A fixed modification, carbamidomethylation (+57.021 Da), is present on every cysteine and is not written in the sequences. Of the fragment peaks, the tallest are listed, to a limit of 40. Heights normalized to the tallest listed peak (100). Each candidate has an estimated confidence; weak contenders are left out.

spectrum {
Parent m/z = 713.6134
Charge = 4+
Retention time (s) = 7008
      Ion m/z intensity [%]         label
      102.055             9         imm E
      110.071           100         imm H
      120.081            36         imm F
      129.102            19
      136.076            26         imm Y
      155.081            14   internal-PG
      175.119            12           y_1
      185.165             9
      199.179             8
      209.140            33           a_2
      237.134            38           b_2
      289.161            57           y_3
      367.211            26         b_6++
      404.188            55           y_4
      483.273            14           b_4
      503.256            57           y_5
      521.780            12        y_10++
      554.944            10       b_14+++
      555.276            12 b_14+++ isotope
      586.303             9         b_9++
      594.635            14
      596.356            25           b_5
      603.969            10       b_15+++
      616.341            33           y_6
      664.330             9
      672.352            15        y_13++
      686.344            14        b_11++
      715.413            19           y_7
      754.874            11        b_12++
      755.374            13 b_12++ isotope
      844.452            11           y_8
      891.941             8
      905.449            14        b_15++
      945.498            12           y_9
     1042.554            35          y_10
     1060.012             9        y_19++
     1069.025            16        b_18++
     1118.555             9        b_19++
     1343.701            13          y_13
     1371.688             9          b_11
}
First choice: HVFVIHFYQAEHPGFPTEVIVN(deam)GGR [99%]
Mods: deamidation on N22
Monoisotopic mass: 2850.4242 Da
Error: +0.1 ppm
Matched intensity: 92%
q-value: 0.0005
Protein: Laminin subunit alpha-3 (Lama3, Q61789)
Protein's organism: Mus musculus
Observed mass: 2850.424 Da
Stretches of unproven order: H1-V2, F3-V4, F7-Q9, A10-E11, P13-G14

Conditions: Sample organism: Mus musculus. The sample: genotype: wild type; material: lung; extract: integral membrane fraction (carbonate-extracted); time: adult. The peptides result from digestion with trypsin.